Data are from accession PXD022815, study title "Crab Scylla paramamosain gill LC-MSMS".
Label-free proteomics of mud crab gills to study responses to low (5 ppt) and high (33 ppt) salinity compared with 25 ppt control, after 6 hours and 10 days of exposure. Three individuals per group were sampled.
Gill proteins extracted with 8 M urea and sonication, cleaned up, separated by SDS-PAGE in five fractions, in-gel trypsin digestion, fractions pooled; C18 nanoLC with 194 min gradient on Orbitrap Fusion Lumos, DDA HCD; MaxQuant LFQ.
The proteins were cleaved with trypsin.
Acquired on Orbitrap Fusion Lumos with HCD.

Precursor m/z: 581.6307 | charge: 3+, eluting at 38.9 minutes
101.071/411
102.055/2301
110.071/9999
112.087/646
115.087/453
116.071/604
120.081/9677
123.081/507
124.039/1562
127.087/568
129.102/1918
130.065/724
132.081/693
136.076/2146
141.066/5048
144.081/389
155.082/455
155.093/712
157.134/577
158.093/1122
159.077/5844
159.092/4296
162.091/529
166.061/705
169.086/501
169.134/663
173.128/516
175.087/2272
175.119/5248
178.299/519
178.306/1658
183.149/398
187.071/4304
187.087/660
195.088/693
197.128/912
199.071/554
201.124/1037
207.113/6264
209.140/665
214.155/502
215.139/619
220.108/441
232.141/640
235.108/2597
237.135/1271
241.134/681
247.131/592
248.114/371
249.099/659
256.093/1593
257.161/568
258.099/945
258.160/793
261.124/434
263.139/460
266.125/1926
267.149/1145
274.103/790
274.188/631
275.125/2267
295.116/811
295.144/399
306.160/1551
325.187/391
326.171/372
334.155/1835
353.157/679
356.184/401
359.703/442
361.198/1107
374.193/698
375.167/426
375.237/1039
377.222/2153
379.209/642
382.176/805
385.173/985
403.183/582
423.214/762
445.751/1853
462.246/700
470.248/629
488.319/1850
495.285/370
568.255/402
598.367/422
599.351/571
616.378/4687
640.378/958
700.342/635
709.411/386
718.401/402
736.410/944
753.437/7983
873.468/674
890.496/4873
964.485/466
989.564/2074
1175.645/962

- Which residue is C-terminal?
  The residue is arginine (R).

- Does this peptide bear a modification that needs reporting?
  The answer is no.

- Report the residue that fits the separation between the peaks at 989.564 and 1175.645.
  The residue matching the gap of 186.081 is tryptophan (W), residue mass 186.079.

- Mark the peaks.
  101.071,imm. Q
102.055,imm. E
110.071,imm. H
112.087,imm. R-NH3
120.081,imm. F
158.093,y1-NH3
159.077,a2
159.092,imm. W
173.128,int. TV-CO
175.119,y1
187.071,b2
197.128,int. LT-H2O
201.124,int. TV
207.113,int. SF-CO
209.140,int. VH-CO
215.139,int. LT
235.108,int. SF
237.135,int. VH
247.131,int. HH-CO
256.093,b3-H2O
257.161,y2-NH3
266.125,int. HQ
267.149,int. FF-CO
274.103,b3
274.188,y2
275.125,int. HH
295.144,int. FF
306.160,int. FW-CO
334.155,int. FW
374.193,int. VHH
375.237,y3
377.222,y6++
379.209,int. HQL
382.176,int. SFF
403.183,int. HHQ
423.214,int. WVH
445.751,y7++
488.319,y4
495.285,y8++
568.255,int. SFFW
598.367,y5-H2O
599.351,y5-NH3
616.378,y5
736.410,y6-NH3
753.437,y6
873.468,y7-NH3
890.496,y7
989.564,y8
1175.645,y9

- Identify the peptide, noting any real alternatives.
  1) GESFFWVHHQLTVR - 0.99

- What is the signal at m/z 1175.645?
  The ion y9 gives the peak at m/z 1175.645; it corresponds to the last 9 residues (WVHHQLTVR), charge 1+.

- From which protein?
  Tyrosinase copper-binding domain-containing protein (O3P69_015331, A0AAW0T4M2), residues 270 to 283; number of other genes with the same peptide: 6.

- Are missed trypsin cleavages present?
  Zero missed sites.